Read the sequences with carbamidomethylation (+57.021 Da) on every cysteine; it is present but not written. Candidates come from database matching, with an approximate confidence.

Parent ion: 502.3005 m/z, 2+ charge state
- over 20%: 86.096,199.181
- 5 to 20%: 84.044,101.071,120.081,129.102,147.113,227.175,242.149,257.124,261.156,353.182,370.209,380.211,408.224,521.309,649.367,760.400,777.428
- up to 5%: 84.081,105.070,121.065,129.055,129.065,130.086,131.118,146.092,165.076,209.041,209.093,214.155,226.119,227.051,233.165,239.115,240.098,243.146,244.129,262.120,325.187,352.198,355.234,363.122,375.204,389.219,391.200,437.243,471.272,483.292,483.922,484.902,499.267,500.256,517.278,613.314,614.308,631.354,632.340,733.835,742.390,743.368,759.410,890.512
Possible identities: {"LLQQLFNK": "99%"}
PTMs: none
Formula: C47H78N12O12
Bonds covered: 7 of 7
Precursor neutral mass: 1002.586 Da
Stretches of unproven order: none
Peak labels:
84.044: immonium Q-NH3
84.081: immonium K-NH3
86.096: immonium L/I
101.071: immonium Q
120.081: immonium F
129.102: y1-H2O
130.086: y1-NH3
147.113: y1
199.181: a2
214.155: int(LQ-CO)
227.175: b2
242.149: int(LQ)
243.146: y2-H2O
244.129: y2-NH3
257.124: int(QQ)
261.156: y2
262.120: int(FN)
325.187: y5 2+
355.234: b3
370.209: int(LQQ)
375.204: int(LFN)
389.219: y6 2+
391.200: y3-NH3
408.224: y3
437.243: y7-NH3 2+
483.292: b4
517.278: int(QQLF)
521.309: y4
632.340: y5-NH3
649.367: y5
760.400: y6-NH3
777.428: y6
890.512: y7

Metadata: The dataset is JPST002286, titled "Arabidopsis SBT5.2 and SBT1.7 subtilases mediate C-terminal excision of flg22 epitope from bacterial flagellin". Conditions of this sample: organism: Arabidopsis thaliana; strain: Columbia; material: native 2D gel piece of submerged culture medium; genotype: wild type; medium: B5 liquid medium with 1% sucrose; extract: in-gel Lys-C/trypsin digest. Protein cleavage by trypsin. The measurements used Q Exactive as the mass spectrometer and HCD for fragmentation.